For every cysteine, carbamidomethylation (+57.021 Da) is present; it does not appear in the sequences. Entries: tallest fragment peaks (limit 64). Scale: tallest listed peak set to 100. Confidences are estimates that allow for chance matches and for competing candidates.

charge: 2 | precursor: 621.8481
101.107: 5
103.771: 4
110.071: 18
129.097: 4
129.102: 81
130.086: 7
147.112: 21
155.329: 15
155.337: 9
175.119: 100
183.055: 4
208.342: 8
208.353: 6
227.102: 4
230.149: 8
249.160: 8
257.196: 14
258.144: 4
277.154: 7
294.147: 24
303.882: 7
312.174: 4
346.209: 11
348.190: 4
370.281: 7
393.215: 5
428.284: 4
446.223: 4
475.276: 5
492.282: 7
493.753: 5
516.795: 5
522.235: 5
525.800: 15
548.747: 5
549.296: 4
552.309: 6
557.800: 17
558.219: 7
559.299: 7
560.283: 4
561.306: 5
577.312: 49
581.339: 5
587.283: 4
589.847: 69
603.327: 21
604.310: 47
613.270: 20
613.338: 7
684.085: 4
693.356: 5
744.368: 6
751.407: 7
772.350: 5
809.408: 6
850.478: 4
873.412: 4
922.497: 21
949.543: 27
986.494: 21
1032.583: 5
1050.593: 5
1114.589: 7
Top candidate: KKIEHDVVM[Oxidation]K
Match probability: 0.99
Calculated mass: 1241.6802 Da; Error: +1.2 ppm; Intensity explained: 52%; Source protein: Leydig cell tumor 10 kDa protein homolog (C19orf53, Q9UNZ5)
Peak identities: a1 (101.107) | imm(H) (110.071) | y1-H2O (129.102) | y1-NH3 (130.086) | y1 (147.112) | y2-CH4SO (230.149) | b2 (257.196) | y2 (294.147) | b3 (370.281) | y3 (393.215) | y4-CH4SO (428.284) | b8^2+ (475.276) | y4 (492.282) | y8^2+ (493.753) | y9-CH4SO^2+ (525.800) | y9^2+ (557.800) | precursor-CH4SO^2+ (589.847) | precursor-NH3^2+ (613.338) | y6 (744.368) | b6 (751.407) | y7-CH4SO (809.408) | b7 (850.478) | y7 (873.412) | y8-CH4SO (922.497) | b8 (949.543) | y8 (986.494) | b9-CH4SO (1032.583) | y9-CH4SO (1050.593) | y9 (1114.589)

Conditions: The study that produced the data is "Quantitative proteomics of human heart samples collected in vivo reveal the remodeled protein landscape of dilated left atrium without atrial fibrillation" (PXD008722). Sample species: Homo sapiens. The sample: material: right atrium biopsy; clinical group: mitral valve regurgitation; fraction: 10. Proteins were cut into peptides with trypsin. The spectra come from Q Exactive, and fragmentation was by HCD.